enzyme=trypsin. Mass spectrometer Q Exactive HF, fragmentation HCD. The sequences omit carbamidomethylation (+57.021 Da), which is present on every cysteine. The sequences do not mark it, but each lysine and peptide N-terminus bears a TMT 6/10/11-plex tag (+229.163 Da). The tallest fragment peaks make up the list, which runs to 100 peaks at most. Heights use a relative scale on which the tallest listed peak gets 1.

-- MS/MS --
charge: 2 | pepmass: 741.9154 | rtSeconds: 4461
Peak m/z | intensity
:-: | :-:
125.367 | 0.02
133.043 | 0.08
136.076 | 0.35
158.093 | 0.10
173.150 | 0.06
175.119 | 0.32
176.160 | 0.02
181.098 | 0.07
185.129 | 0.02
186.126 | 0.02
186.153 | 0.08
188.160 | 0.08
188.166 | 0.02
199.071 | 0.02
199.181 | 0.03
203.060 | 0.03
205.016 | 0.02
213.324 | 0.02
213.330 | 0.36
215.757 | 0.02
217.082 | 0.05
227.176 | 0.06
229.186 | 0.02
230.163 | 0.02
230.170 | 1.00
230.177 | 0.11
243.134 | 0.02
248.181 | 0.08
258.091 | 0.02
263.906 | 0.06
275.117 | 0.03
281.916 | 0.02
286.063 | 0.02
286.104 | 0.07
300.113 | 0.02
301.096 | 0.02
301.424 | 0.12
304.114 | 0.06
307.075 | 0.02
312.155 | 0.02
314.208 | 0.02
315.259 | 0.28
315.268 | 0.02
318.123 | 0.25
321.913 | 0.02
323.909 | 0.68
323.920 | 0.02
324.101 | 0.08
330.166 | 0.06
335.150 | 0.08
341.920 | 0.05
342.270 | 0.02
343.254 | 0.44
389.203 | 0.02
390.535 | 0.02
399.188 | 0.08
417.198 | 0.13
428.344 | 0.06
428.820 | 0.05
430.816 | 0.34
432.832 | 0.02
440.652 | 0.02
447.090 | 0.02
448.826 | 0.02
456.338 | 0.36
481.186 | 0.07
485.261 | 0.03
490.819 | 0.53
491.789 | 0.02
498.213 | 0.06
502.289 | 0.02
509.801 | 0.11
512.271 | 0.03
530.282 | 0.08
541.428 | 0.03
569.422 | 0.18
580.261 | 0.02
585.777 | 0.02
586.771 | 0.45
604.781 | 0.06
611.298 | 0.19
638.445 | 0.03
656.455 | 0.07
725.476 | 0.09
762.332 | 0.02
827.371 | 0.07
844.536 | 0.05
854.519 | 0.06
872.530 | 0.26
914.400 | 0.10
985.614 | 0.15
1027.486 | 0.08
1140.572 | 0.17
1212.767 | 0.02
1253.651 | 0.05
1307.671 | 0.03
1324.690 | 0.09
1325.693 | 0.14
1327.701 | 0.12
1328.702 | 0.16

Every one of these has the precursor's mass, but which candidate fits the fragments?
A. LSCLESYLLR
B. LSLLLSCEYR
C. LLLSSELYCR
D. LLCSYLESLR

Candidate C: LLLSSELYCR.

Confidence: 99%
Labelled peaks: 133.043 [imm C(cam)]; 136.076 [imm Y]; 158.093 [y1-NH3]; 175.119 [y1]; 230.170 [tag ion]; 286.104 [internal SSE-H2O]; 304.114 [internal SSE]; 312.155 [internal SEL-H2O]; 314.208 [internal LLS]; 315.259 [a1]; 318.123 [y2-NH3]; 330.166 [internal SEL]; 335.150 [y2]; 343.254 [b1]; 417.198 [internal LSSE]; 428.344 [a2]; 456.338 [b2]; 481.186 [y3-NH3]; 498.213 [y3]; 541.428 [a3]; 569.422 [b3]; 611.298 [y4]; 638.445 [b4-H2O]; 656.455 [b4]; 725.476 [b5-H2O]; 827.371 [y6]; 844.536 [a6]; 854.519 [b6-H2O]; 872.530 [b6]; 914.400 [y7]; 985.614 [b7]; 1027.486 [y8]; 1140.572 [y9]